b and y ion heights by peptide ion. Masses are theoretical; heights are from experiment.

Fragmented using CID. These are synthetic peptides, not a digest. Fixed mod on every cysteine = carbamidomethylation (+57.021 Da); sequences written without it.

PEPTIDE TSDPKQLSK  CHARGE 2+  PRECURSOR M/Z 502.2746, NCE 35
350.72 ... 999 <y6++>
700.44 ... 989 <y6>
475.29 ... 350 <y4>
408.23 ... 290 <y7++>
304.11 ... 250 <b3>
451.75 ... 180 <y8++>
815.46 ... 160 <y7>
857.44 ... 100 <b8>
770.40 ... 80 <b7>
189.09 ... 70 <b2>
234.14 ... 70 <y2>
657.32 ... 60 <b6>
401.17 ... 50 <b4>
347.23 ... 40 <y3>
603.38 ... 40 <y5>
429.22 ... 30 <b8++>
147.11 ... 20 <y1>
385.71 ... 20 <b7++>
529.26 ... 10 <b5>
902.49 ... 10 <y8>

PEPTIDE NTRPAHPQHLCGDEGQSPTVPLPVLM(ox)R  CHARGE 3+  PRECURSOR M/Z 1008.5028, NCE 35
841.50 ... 999 <y7>
1092.01 ... 885 <b20++>
677.35 ... 840 <b6>
742.84 ... 749 <b13++>
899.91 ... 704 <b16++>
1174.08 ... 659 <y21++>
1138.67 ... 636 <y10>
943.42 ... 613 <b17++>
807.37 ... 295 <b14++>
1197.07 ... 295 <b22++>
902.46 ... 272 <b8>
1225.70 ... 272 <y11>
991.95 ... 227 <b18++>
631.36 ... 204 <y5>
744.44 ... 182 <y6>
1061.52 ... 182 <y19++>
1539.82 ... 182 <y14>
1140.53 ... 159 <b21++>
835.88 ... 136 <b15++>
940.56 ... 136 <y8>
1042.47 ... 136 <b19++>
1326.65 ... 136 <y24++>
1410.78 ... 136 <y13>
520.26 ... 114 <b9++>
576.80 ... 114 <b10++>
1039.52 ... 114 <b9>
1152.60 ... 114 <b10>
372.20 ... 91 <b3>
656.82 ... 91 <b11++>
993.00 ... 91 <y18++>
1041.61 ... 91 <y9>
1242.61 ... 91 <y22++>
1295.14 ... 91 <b24++>
540.29 ... 68 <b5>
936.45 ... 68 <y17++>
1351.68 ... 68 <b25++>
774.40 ... 45 <b7>
827.93 ... 45 <y15++>
1125.55 ... 45 <y20++>
1353.76 ... 45 <y12>
1484.68 ... 45 <b13>
1871.90 ... 45 <y17>
435.24 ... 23 <y3>
569.84 ... 23 <y10++>
685.33 ... 23 <b12++>
770.41 ... 23 <y14++>
1425.19 ... 23 <b26++>
1711.87 ... 23 <y16>

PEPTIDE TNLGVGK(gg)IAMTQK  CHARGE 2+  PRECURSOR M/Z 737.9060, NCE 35
990.54 ... 999 <y8>
691.38 ... 789 <y6>
578.30 ... 679 <y5>
630.36 ... 649 <y11++>
573.82 ... 599 <y10++>
1146.63 ... 450 <y10>
507.26 ... 430 <y4>
897.52 ... 400 <b8>
664.85 ... 380 <b12++>
933.52 ... 330 <y7>
1099.59 ... 310 <b10>
485.27 ... 300 <b5>
376.22 ... 290 <y3>
1089.61 ... 290 <y9>
784.43 ... 260 <b7>
687.38 ... 250 <y12++>
968.55 ... 220 <b9>
329.18 ... 210 <b3>
467.26 ... 180 <y7++>
600.82 ... 180 <b11++>
1259.71 ... 150 <y11>
1328.70 ... 150 <b12>
484.78 ... 140 <b9++>
386.20 ... 130 <b4>
545.31 ... 130 <y9++>
542.29 ... 110 <b6>
550.30 ... 110 <b10++>
1200.64 ... 110 <b11>
495.77 ... 100 <y8++>
346.19 ... 80 <y6++>
449.26 ... 70 <b8++>
275.17 ... 60 <y2>
216.10 ... 50 <b2>
392.72 ... 30 <b7++>

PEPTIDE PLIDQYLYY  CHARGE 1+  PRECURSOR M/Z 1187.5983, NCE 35
1006.52 ... 999 <b8>
843.46 ... 549 <b7>
439.26 ... 380 <b4>
730.38 ... 350 <b6>
567.31 ... 100 <b5>
749.35 ... 30 <y5>
864.38 ... 30 <y6>

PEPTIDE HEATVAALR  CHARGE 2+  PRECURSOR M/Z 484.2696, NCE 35
701.43 ... 999 <y7>
267.11 ... 430 <b2>
830.47 ... 400 <y8>
630.39 ... 220 <y6>
430.28 ... 110 <y4>
529.35 ... 90 <y5>
338.15 ... 70 <b3>
175.12 ... 50 <y1>
439.19 ... 40 <b4>
793.42 ... 40 <b8>
288.20 ... 30 <y2>
359.24 ... 30 <y3>
397.21 ... 30 <b8++>
680.34 ... 30 <b7>
538.26 ... 20 <b5>
609.30 ... 20 <b6>
415.74 ... 10 <y8++>

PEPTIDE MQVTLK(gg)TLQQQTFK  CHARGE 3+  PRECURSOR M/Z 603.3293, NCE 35
774.94 ... 999 <y12++>
725.41 ... 350 <y11++>
260.11 ... 140 <b2>
779.40 ... 140 <y6>
838.97 ... 90 <y13++>
618.34 ... 70 <y9++>
651.35 ... 60 <y5>
674.88 ... 60 <y10++>
359.17 ... 50 <b3>
497.27 ... 40 <y8++>
573.31 ... 30 <b5>
993.54 ... 30 <y8>
395.23 ... 20 <y3>
458.75 ... 20 <b7++>
523.29 ... 20 <y4>
579.32 ... 20 <b9++>
707.38 ... 20 <b11++>
757.90 ... 20 <b12++>
815.44 ... 20 <b6>
831.44 ... 20 <b13++>
892.49 ... 20 <y7>
294.18 ... 10 <y2>
390.21 ... 10 <y6++>
446.75 ... 10 <y7++>
460.22 ... 10 <b4>
643.35 ... 10 <b10++>

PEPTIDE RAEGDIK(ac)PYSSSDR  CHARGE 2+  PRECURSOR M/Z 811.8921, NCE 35
1094.55 ... 999 <y9>
529.24 ... 989 <b5>
1448.67 ... 330 <b13>
1266.60 ... 170 <y11>
642.32 ... 150 <b6>
357.19 ... 140 <b3>
1466.68 ... 80 <y13>
551.24 ... 70 <y5>
981.46 ... 60 <y8>
1072.54 ... 50 <b9>
414.21 ... 40 <b4>
1159.57 ... 40 <b10>
1395.64 ... 40 <y12>
377.18 ... 30 <y3>
464.21 ... 30 <y4>
623.81 ... 30 <b11++>
714.31 ... 30 <y6>
733.84 ... 30 <y13++>
290.15 ... 20 <y2>
1209.57 ... 20 <y10>
1246.61 ... 20 <b11>
228.15 ... 10 <b2>
491.24 ... 10 <y8++>
698.32 ... 10 <y12++>
1333.64 ... 10 <b12>

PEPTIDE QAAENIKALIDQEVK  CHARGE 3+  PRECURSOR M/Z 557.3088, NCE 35
731.39 ... 999 <y6>
618.31 ... 629 <y5>
844.48 ... 230 <y7>
635.87 ... 180 <y11++>
735.91 ... 180 <y13++>
915.51 ... 180 <y8>
503.28 ... 150 <y4>
422.74 ... 100 <y7++>
470.27 ... 100 <b9++>
246.18 ... 90 <y2>
366.20 ... 90 <y6++>
514.23 ... 60 <b5>
771.43 ... 60 <y14++>
700.39 ... 50 <y12++>
712.87 ... 50 <b13++>
762.41 ... 50 <b14++>
375.22 ... 40 <y3>
400.18 ... 40 <b4>
458.26 ... 40 <y8++>
526.81 ... 40 <b10++>
584.32 ... 40 <b11++>
413.72 ... 30 <b8++>
627.31 ... 30 <b6>
755.40 ... 30 <b7>
200.10 ... 20 <b2>
378.21 ... 20 <b7++>
522.31 ... 20 <y9++>
648.35 ... 20 <b12++>
271.14 ... 10 <b3>
309.66 ... 10 <y5++>
826.44 ... 10 <b8>
939.53 ... 10 <b9>

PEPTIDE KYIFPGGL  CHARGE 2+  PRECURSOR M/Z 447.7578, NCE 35
343.20 ... 999 <y4>
552.32 ... 919 <b4>
490.27 ... 679 <y5>
405.25 ... 579 <b3>
763.41 ... 200 <b7>
382.21 ... 100 <b7++>
706.39 ... 100 <b6>
189.12 ... 40 <y2>
649.37 ... 40 <b5>
246.14 ... 30 <y3>
292.17 ... 30 <b2>
603.35 ... 30 <y6>
132.10 ... 20 <y1>
325.19 ... 20 <b5++>

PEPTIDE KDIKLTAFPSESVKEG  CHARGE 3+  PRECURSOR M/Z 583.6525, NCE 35
416.71 ... 999 <y8++>
832.40 ... 516 <y8>
810.93 ... 466 <y15++>
917.55 ... 366 <b8>
772.94 ... 300 <b14++>
459.28 ... 250 <b8++>
735.35 ... 250 <y7>
507.80 ... 216 <b9++>
490.24 ... 166 <y9++>
551.32 ... 150 <b10++>
753.41 ... 150 <y14++>
519.28 ... 133 <y5>
648.32 ... 117 <y6>
659.36 ... 100 <b12++>
708.89 ... 100 <b13++>
357.21 ... 83 <b3>
696.87 ... 83 <y13++>
699.44 ... 83 <b6>
770.48 ... 83 <b7>
485.31 ... 67 <b4>
525.76 ... 67 <y10++>
615.84 ... 67 <b11++>
333.18 ... 50 <y3>
432.25 ... 50 <y4>
598.39 ... 50 <b5>
632.82 ... 50 <y12++>
979.47 ... 50 <y9>
244.13 ... 33 <b2>
368.18 ... 33 <y7++>
385.74 ... 33 <b7++>
576.28 ... 33 <y11++>
837.46 ... 33 <b15++>
205.08 ... 17 <y2>
260.14 ... 17 <y5++>

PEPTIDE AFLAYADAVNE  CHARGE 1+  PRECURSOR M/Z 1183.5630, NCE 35
922.47 ... 999 <b9>
823.40 ... 360 <b8>
1036.51 ... 170 <b10>
752.36 ... 110 <b7>
637.33 ... 100 <b6>
781.34 ... 60 <y7>
566.30 ... 40 <b5>
618.27 ... 40 <y6>
852.37 ... 40 <y8>
965.46 ... 30 <y9>
403.23 ... 20 <b4>
547.24 ... 10 <y5>

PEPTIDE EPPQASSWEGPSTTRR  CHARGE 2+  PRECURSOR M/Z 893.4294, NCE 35
828.91 ... 999 <y15++>
780.38 ... 80 <y14++>
774.42 ... 50 <y7>
1012.44 ... 20 <b9>